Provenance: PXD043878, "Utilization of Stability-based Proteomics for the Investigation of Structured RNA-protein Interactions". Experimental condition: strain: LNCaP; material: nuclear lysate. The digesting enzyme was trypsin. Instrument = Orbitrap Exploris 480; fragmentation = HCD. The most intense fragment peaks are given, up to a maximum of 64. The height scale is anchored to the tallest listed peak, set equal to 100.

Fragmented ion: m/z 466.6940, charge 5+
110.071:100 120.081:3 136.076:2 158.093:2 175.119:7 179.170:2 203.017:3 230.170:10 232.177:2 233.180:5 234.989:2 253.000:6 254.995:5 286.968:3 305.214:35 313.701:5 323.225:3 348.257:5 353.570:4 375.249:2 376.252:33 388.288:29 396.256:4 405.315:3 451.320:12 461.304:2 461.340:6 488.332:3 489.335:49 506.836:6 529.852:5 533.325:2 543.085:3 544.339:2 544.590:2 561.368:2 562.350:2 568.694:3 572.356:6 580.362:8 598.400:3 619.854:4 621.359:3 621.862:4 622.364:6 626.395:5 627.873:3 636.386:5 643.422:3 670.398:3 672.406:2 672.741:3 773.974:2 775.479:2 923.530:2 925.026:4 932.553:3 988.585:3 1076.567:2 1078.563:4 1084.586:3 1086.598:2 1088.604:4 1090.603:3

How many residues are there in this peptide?
Its length is 9 residues.

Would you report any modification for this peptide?
Yes, this peptide has a TMTpro tag on the N-terminus, a TMTpro tag on K4, a TMTpro tag on K7 and a TMTpro tag on K9.

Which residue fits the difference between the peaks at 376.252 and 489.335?
Spacing 113.083 -> leucine or isoleucine (L/I), residue mass 113.084.

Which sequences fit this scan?
(tmtpro)-ALHK(tmtpro)QMK(tmtpro)EK(tmtpro) - almost certain, 99%

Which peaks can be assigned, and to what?
  110.07 imm H
  305.21 whole tag
  313.70 b3(2+)
  348.26 a1
  353.57 b4(3+)
  376.25 b1
  396.26 b5(3+)
  451.32 y1
  461.34 a2
  489.34 b2
  506.84 y3(2+)
  529.85 b4(2+)
  561.37 internal-K(tmtpro)Q
  562.35 y2-H2O
  568.69 y6(3+)
  572.36 y4(2+)
  580.36 y2
  598.40 a3
  626.40 b3
  627.87 y5-NH3(2+)
  636.39 y5(2+)